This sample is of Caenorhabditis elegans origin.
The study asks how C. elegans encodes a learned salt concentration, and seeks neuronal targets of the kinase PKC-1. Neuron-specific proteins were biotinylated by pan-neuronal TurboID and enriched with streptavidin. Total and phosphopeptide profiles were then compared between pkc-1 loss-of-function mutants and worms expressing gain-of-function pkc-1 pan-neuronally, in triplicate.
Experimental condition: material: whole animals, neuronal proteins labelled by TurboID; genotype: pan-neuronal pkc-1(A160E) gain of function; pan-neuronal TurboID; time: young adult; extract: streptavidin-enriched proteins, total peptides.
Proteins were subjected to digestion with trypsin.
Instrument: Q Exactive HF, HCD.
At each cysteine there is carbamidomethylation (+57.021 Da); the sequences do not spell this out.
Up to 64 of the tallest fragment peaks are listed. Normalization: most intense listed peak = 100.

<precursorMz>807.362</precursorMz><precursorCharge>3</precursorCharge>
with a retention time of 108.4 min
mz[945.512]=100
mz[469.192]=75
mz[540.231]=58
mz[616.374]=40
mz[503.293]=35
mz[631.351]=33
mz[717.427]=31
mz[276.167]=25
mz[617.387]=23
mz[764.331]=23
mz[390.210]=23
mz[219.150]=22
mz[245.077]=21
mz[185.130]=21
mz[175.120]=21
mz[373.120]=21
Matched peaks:
616.37 → y(5)
503.29 → y(4)
717.43 → y(6)
764.33 → y(12)++
390.21 → y(3)
175.12 → y(1)
373.12 → int(PCD)
Top hit: YGITQGCLPCDDCYTLIQSR (0.90)
Mods: only the fixed ones | Chemical formula: C101H158N28O35S3 | Monoisotopic mass: 2419.0607 Da | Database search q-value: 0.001 | Species: Caenorhabditis elegans | Measured neutral mass: 2419.064 Da